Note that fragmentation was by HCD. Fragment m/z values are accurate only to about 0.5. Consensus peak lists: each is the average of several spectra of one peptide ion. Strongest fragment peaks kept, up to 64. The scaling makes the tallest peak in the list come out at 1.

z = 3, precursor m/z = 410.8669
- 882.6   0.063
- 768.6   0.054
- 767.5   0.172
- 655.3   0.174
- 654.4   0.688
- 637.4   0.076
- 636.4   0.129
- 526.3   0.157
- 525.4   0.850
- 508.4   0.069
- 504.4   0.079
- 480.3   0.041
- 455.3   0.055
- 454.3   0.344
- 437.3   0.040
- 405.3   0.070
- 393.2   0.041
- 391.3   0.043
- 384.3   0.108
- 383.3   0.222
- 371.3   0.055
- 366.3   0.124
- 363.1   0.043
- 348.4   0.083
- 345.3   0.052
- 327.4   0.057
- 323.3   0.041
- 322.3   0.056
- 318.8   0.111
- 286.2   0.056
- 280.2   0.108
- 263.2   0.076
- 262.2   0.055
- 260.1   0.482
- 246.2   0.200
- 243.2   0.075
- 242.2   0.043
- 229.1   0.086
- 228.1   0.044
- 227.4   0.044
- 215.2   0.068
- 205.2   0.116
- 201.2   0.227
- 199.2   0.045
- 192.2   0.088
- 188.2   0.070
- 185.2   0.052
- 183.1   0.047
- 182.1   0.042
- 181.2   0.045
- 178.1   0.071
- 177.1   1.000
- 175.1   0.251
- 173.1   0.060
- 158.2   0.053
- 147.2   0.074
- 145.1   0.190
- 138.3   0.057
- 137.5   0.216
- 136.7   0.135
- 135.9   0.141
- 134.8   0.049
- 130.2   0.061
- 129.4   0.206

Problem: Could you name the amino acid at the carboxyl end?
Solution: R, that is, arginine.

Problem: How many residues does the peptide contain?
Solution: Residues: 12.

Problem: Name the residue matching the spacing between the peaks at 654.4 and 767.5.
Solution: The gap equals 113.1 and corresponds to leucine or isoleucine (L/I), which has a residue mass of 113.1.

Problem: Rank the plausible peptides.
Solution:
#1 GFSGDLEAAHAR: 99%

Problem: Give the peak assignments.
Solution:
177.1: a2
525.4: y5
654.4: y6
454.3: y4
175.1: y1
383.3: y3
246.2: y2
655.3: y6 13C
767.5: y7
526.3: y5 13C
636.4: y6-H2O
366.3: y3-NH3
205.2: b2
318.8: y6-H2O^2
280.2: b6-H2O^2
192.2: y3^2
229.1: y2-NH3
882.6: y8
455.3: y4 13C
768.6: y7 13C
158.2: y1-NH3
437.3: y4-NH3

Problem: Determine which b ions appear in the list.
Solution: b2.

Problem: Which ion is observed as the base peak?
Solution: mz=177.1; ion=a2; description=the first 2 residues (GF), charge 1+, minus CO

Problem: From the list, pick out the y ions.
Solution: y1, y2, y3, y4, y5, y6, y7 and y8.